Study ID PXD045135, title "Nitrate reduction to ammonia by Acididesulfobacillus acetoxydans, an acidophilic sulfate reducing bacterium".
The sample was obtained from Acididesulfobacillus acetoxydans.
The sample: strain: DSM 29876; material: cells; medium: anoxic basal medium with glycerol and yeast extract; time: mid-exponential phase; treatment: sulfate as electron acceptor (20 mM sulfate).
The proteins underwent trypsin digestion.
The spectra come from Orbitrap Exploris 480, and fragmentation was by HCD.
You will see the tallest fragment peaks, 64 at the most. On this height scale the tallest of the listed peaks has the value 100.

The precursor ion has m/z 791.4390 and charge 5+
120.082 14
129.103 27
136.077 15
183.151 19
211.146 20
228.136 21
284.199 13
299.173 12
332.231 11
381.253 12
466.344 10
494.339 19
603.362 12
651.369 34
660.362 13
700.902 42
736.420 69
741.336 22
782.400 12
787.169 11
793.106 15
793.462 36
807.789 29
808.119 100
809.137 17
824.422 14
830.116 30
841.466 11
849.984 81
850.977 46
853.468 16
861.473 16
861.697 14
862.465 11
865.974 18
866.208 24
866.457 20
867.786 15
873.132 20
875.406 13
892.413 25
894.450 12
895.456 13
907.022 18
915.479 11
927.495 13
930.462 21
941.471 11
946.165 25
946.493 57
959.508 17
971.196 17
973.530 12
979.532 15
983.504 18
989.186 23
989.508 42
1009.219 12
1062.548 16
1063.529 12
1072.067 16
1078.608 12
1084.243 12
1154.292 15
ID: IGLPLPITGSEATFGKDMQNAINLAVSQINAKGGVDGKK
How sure: 0.90
Modified residues: none | Molecular formula: C173H290N48O55S | Calculated mass: 3952.1092 Da | Error: +12.5 ppm | Share of listed intensity explained: 28% | Backbone bonds with an ion: 10 of 38 | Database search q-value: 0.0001 | Protein match: Leu/Ile/Val-binding protein family signature (DEACI_1620, A0A8S0XWE0) | Location: 46-84 | Measured neutral mass: 3952.159 Da | Residues whose order the peaks leave open: I1-L3, P6-E11, A12-I22, N23-L24, S27-K32, G33-D36, G37-K39
Marked peaks:
120.082 14 immonium F
129.103 27 y1-H2O
136.077 15 ?
183.151 19 ?
211.146 20 ?
228.136 21 ?
284.199 13 b3
299.173 12 internal NAI
332.231 11 y3
381.253 12 b4
466.344 10 a5
494.339 19 b5
603.362 12 ?
651.369 34 y13++
660.362 13 y7
700.902 42 y14++
736.420 69 y15++
741.336 22 ?
782.400 12 ?
787.169 11 ?
793.106 15 ?
793.462 36 ?
807.789 29 ?
808.119 100 ?
809.137 17 ?
824.422 14 ?
830.116 30 ?
841.466 11 y17-NH3++
849.984 81 y17++
850.977 46 ?
853.468 16 ?
861.473 16 ?
861.697 14 ?
862.465 11 ?
865.974 18 ?
866.208 24 ?
866.457 20 ?
867.786 15 ?
873.132 20 ?
875.406 13 ?
892.413 25 ?
894.450 12 ?
895.456 13 ?
907.022 18 ?
915.479 11 ?
927.495 13 ?
930.462 21 ?
941.471 11 ?
946.165 25 ?
946.493 57 ?
959.508 17 ?
971.196 17 ?
973.530 12 ?
979.532 15 ?
983.504 18 ?
989.186 23 ?
989.508 42 ?
1009.219 12 ?
1062.548 16 b21-H2O++
1063.529 12 ?
1072.067 16 ?
1078.608 12 b11
1084.243 12 ?
1154.292 15 ?